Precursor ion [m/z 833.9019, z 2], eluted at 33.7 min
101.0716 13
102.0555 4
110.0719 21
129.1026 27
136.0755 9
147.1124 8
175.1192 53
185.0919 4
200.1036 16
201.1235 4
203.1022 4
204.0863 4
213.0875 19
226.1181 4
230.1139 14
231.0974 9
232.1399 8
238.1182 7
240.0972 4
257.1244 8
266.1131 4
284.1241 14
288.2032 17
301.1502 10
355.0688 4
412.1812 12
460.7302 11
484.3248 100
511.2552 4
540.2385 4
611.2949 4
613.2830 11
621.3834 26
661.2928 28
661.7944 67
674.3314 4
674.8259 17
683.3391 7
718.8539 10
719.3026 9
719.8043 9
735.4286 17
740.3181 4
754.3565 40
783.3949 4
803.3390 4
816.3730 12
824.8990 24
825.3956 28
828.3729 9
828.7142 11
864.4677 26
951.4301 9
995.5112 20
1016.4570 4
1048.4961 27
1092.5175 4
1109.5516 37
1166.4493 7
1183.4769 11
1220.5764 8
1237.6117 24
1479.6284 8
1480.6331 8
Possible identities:
1) ETAQQNMENHPVIR (confidence 99%)
Bond coverage: 11 of 13; Source protein: Cleavage stimulation factor subunit 1 (CSTF1, Q05048); Location: 154-167; Organism: Homo sapiens; Neutral mass: 1665.789 Da
What each peak is: {"imm(Q)": 101.0716, "a1": 102.0555, "imm(H)": 110.0719, "y1": 175.1192, "int(AQ)": 200.1036, "a2": 203.1022, "b2-H2O": 213.0875, "b2": 231.0974, "int(QQ)": 257.1244, "b3-H2O": 284.1241, "y2": 288.2032, "int(TAQ)": 301.1502, "b4-H2O": 412.1812, "y4": 484.3248, "b5-H2O": 540.2385, "y5": 621.3834, "y11-H2O²⁺": 674.3314, "y11-NH3²⁺": 674.8259, "y11²⁺": 683.3391, "y12²⁺": 718.8539, "y6": 735.4286, "b7": 803.3390, "prec-H2O²⁺": 824.8990, "prec-NH3²⁺": 825.3956, "y7": 864.4677, "y8": 995.5112, "y9-NH3": 1092.5175, "y9": 1109.5516, "b10-NH3": 1166.4493, "b10": 1183.4769, "y10-NH3": 1220.5764, "y10": 1237.6117}

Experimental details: This sample is of Homo sapiens origin. Recorded for this sample: material: bladder tissue; method: LC-MS/MS, Q Exactive HF. Fragmentation type: HCD.